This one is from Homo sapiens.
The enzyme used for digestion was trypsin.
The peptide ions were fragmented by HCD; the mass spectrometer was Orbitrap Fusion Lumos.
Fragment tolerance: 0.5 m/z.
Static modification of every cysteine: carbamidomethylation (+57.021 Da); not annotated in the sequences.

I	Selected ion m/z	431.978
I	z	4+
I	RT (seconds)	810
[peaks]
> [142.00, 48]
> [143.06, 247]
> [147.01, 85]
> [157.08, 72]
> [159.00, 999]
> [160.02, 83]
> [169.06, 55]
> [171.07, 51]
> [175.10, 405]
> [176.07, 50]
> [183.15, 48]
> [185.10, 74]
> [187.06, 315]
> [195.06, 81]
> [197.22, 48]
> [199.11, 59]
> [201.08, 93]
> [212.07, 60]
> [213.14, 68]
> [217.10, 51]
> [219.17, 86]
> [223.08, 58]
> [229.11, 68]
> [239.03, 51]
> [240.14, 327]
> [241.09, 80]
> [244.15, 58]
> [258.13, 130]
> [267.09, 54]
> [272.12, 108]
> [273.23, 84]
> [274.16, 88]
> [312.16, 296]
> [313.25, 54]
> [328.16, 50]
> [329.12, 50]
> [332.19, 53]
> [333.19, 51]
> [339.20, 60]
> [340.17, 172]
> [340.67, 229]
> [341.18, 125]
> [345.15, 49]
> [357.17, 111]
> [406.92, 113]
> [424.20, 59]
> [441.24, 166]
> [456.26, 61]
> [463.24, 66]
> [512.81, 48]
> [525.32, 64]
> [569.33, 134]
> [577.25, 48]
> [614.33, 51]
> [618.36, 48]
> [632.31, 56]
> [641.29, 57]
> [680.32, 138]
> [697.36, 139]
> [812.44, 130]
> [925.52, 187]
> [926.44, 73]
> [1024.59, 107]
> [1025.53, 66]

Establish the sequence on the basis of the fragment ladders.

With a charge of 4+, the precursor at m/z 431.978 amounts to 1723.883 Da as a neutral molecule.

Here is the y series, read from the C-terminus and starting from water plus a proton (19.018):
y1 175.10: +156.08 = R
y2 312.16: +137.06 = H
y3 441.24: +129.08 = E
y4 569.33: +128.09 = K/Q
y5 697.36: +128.03 = K/Q
y6 812.44: +115.08 = D
y7 925.52: +113.08 = L/I
y8 1024.59: +99.07 = V
Last y ion to whole peptide (MH+): 700.30 = a stretch of undetermined residues

We read the b series from the N-terminus, starting from a proton (1.007):
b(n) 187.06: +186.05 = possibly W, or A + D, or E + G, or S + V
b(n) 258.13: +71.07 = A
b(n) 345.15: +87.02 = S

The complement of y 1024.59 lies 356.16 from b 345.15: a stretch of undetermined residues

From these steps alone: (186.05 Da)AS(356.16 Da)VLD(K/Q)(K/Q)EHR. Each L may be isoleucine.

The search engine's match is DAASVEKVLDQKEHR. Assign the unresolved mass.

The gap of 186.05 is DA, calculated 186.064.
The gap of 356.16 is VEK, calculated 356.206.
Its calculated mass is 1723.885 Da, and the precursor gives 1723.883.

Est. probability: 99%
Matched peaks: a2 (159.00), b2-H2O (169.06), y1 (175.10), b2 (187.06), b3-H2O (240.14), b3 (258.13), y2 (312.16), b4 (345.15), y6²⁺ (406.92), y3-NH3 (424.20), y3 (441.24), y7²⁺ (463.24), y8²⁺ (512.81), y4 (569.33), y10²⁺ (641.29), y5-NH3 (680.32), y5 (697.36), y6 (812.44), y7 (925.52), y7 M+1 (926.44), y8 (1024.59), y8 M+1 (1025.53)